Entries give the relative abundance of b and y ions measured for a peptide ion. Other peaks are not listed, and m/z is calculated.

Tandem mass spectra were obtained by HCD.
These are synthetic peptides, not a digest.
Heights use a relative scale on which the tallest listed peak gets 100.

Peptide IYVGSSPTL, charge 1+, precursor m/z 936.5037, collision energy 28
m/z 233.150; ab 10; ion y2 / m/z 277.155; ab 29; ion b2 / m/z 330.202; ab 100; ion y3
m/z 376.223; ab 7; ion b3 / m/z 417.234; ab 28; ion y4 / m/z 433.245; ab 8; ion b4
m/z 504.266; ab 3; ion y5 / m/z 520.277; ab 3; ion b5 / m/z 561.288; ab 16; ion y6
m/z 607.309; ab 9; ion b6 / m/z 660.356; ab 26; ion y7 / m/z 704.361; ab 1; ion b7
m/z 805.409; ab 4; ion b8 / m/z 823.420; ab 3; ion y8

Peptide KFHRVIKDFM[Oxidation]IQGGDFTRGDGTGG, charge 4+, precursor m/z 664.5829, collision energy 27
m/z 133.061; ab 86; ion y2 / m/z 234.108; ab 8; ion y3 / m/z 391.245; ab 4; ion b6(2+)
m/z 413.230; ab 6; ion b3 / m/z 440.241; ab 4; ion b10(3+) / m/z 477.936; ab 12; ion b11(3+)
m/z 520.622; ab 20; ion b12(3+) / m/z 539.629; ab 9; ion b13(3+) / m/z 596.979; ab 16; ion b15(3+)
m/z 619.279; ab 5; ion y7 / m/z 659.858; ab 24; ion b10(2+) / m/z 716.400; ab 30; ion b11(2+)
m/z 720.327; ab 16; ion y8 / m/z 780.429; ab 18; ion b12(2+) / m/z 789.067; ab 14; ion b20(3+)
m/z 808.074; ab 48; ion b21(3+) / m/z 808.940; ab 8; ion b13(2+) / m/z 841.757; ab 100; ion b22(3+)
m/z 860.764; ab 26; ion b23(3+) / m/z 867.396; ab 14; ion y9 / m/z 894.964; ab 16; ion b15(2+)
m/z 982.422; ab 6; ion y10 / m/z 1096.465; ab 34; ion y12

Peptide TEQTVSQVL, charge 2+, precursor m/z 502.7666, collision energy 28
m/z 132.102; ab 29; ion y1 / m/z 231.098; ab 7; ion b2 / m/z 231.170; ab 15; ion y2
m/z 359.156; ab 6; ion b3 / m/z 446.261; ab 100; ion y4 / m/z 460.204; ab 8; ion b4
m/z 559.272; ab 14; ion b5 / m/z 774.363; ab 6; ion b7 / m/z 873.431; ab 4; ion b8

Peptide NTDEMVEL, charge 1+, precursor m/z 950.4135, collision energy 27
m/z 216.098; ab 38; ion b2 / m/z 261.145; ab 5; ion y2 / m/z 331.125; ab 21; ion b3
m/z 360.213; ab 4; ion y3 / m/z 460.167; ab 100; ion b4 / m/z 491.253; ab 5; ion y4
m/z 591.208; ab 72; ion b5 / m/z 690.276; ab 35; ion b6 / m/z 819.319; ab 12; ion b7

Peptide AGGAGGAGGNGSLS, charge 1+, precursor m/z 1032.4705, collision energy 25
m/z 371.167; ab 13; ion b6 / m/z 442.204; ab 40; ion b7 / m/z 499.226; ab 22; ion b8
m/z 534.252; ab 14; ion y6 / m/z 556.247; ab 25; ion b9 / m/z 591.273; ab 97; ion y7
m/z 662.310; ab 53; ion y8 / m/z 670.290; ab 69; ion b10 / m/z 719.332; ab 44; ion y9
m/z 727.312; ab 37; ion b11 / m/z 776.353; ab 85; ion y10 / m/z 814.344; ab 61; ion b12
m/z 847.390; ab 16; ion y11 / m/z 904.412; ab 46; ion y12 / m/z 927.428; ab 100; ion b13
m/z 961.433; ab 14; ion y13

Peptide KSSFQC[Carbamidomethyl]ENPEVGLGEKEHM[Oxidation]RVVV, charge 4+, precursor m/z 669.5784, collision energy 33
m/z 118.086; ab 12; ion y1 / m/z 216.134; ab 6; ion b2 / m/z 289.650; ab 7; ion b5(2+)
m/z 303.166; ab 7; ion b3 / m/z 369.666; ab 4; ion b6(2+) / m/z 378.713; ab 2; ion y6(2+)
m/z 434.187; ab 3; ion b7(2+) / m/z 438.240; ab 2; ion y11(3+) / m/z 443.234; ab 3; ion y7(2+)
m/z 450.235; ab 15; ion b4 / m/z 457.247; ab 3; ion y12(3+) / m/z 472.324; ab 8; ion y4
m/z 491.208; ab 10; ion b8(2+) / m/z 507.282; ab 10; ion y8(2+) / m/z 533.284; ab 4; ion y14(3+)
m/z 539.735; ab 4; ion b9(2+) / m/z 565.635; ab 35; ion y15(3+) / m/z 571.803; ab 2; ion y9(2+)
m/z 578.293; ab 35; ion b5 / m/z 600.314; ab 28; ion y10(2+) / m/z 619.360; ab 10; ion y5
m/z 656.856; ab 16; ion y11(2+) / m/z 685.366; ab 100; ion y12(2+) / m/z 734.901; ab 72; ion y13(2+)
m/z 738.324; ab 16; ion b6 / m/z 756.419; ab 14; ion y6 / m/z 799.422; ab 23; ion y14(2+)
m/z 847.948; ab 43; ion y15(2+) / m/z 867.367; ab 22; ion b7 / m/z 885.461; ab 8; ion y7
m/z 981.409; ab 42; ion b8 / m/z 1013.556; ab 4; ion y8 / m/z 1142.599; ab 3; ion y9
m/z 1207.505; ab 4; ion b10

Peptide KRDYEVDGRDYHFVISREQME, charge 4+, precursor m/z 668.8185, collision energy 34
m/z 148.060; ab 46; ion y1 / m/z 279.101; ab 8; ion y2 / m/z 285.203; ab 3; ion b2
m/z 346.672; ab 2; ion b5(2+) / m/z 396.206; ab 2; ion b6(2+) / m/z 400.230; ab 5; ion b3
m/z 412.199; ab 2; ion b10(3+) / m/z 453.719; ab 3; ion b7(2+) / m/z 512.239; ab 36; ion b12(3+)
m/z 560.281; ab 2; ion b9(2+) / m/z 561.262; ab 16; ion b13(3+) / m/z 563.294; ab 4; ion b4
m/z 569.782; ab 2; ion y9(2+) / m/z 589.614; ab 6; ion y14(3+) / m/z 594.285; ab 7; ion b14(3+)
m/z 617.794; ab 50; ion b10(2+) / m/z 638.311; ab 4; ion y10(2+) / m/z 692.336; ab 9; ion b5
m/z 699.326; ab 53; ion b11(2+) / m/z 713.024; ab 2; ion b17(3+) / m/z 756.038; ab 3; ion b18(3+)
m/z 767.855; ab 100; ion b12(2+) / m/z 779.335; ab 32; ion y6 / m/z 798.724; ab 13; ion b19(3+)
m/z 841.390; ab 12; ion b13(2+) / m/z 842.405; ab 8; ion b20(3+) / m/z 890.924; ab 5; ion b14(2+)
m/z 892.419; ab 52; ion y7 / m/z 906.432; ab 22; ion b7 / m/z 991.488; ab 25; ion y8
m/z 1138.556; ab 8; ion y9

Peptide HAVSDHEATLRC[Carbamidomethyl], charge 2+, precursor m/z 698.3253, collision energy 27
m/z 179.048; ab 9; ion y1 / m/z 209.103; ab 100; ion b2 / m/z 308.172; ab 34; ion b3
m/z 395.204; ab 5; ion b4 / m/z 448.234; ab 4; ion y3 / m/z 510.231; ab 31; ion b5
m/z 549.281; ab 9; ion y4 / m/z 594.277; ab 22; ion y10(2+) / m/z 609.305; ab 28; ion b11(2+)
m/z 620.318; ab 15; ion y5 / m/z 629.796; ab 58; ion y11(2+) / m/z 647.290; ab 8; ion b6
m/z 749.361; ab 11; ion y6 / m/z 776.332; ab 9; ion b7 / m/z 847.369; ab 5; ion b8
m/z 886.420; ab 44; ion y7 / m/z 948.417; ab 5; ion b9 / m/z 1001.447; ab 12; ion y8
m/z 1088.479; ab 60; ion y9 / m/z 1187.547; ab 66; ion y10 / m/z 1258.584; ab 14; ion y11

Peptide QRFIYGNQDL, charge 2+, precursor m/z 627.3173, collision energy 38
m/z 132.102; ab 45; ion y1 / m/z 247.129; ab 22; ion y2 / m/z 285.167; ab 54; ion b2
m/z 432.235; ab 54; ion b3 / m/z 545.319; ab 100; ion b4 / m/z 708.383; ab 64; ion b5
m/z 765.404; ab 65; ion b6 / m/z 879.447; ab 60; ion b7 / m/z 1007.506; ab 8; ion b8
m/z 1122.533; ab 19; ion b9

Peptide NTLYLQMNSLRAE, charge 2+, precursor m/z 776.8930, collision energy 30
m/z 148.060; ab 18; ion y1 / m/z 216.098; ab 73; ion b2 / m/z 219.098; ab 3; ion y2
m/z 329.182; ab 68; ion b3 / m/z 375.199; ab 26; ion y3 / m/z 474.732; ab 4; ion y8(2+)
m/z 488.283; ab 10; ion y4 / m/z 492.245; ab 29; ion b4 / m/z 575.315; ab 19; ion y5
m/z 605.329; ab 7; ion b5 / m/z 689.358; ab 37; ion y6 / m/z 733.388; ab 3; ion b6
m/z 820.398; ab 71; ion y7 / m/z 948.457; ab 95; ion y8 / m/z 1061.541; ab 100; ion y9
m/z 1224.604; ab 92; ion y10 / m/z 1337.688; ab 25; ion y11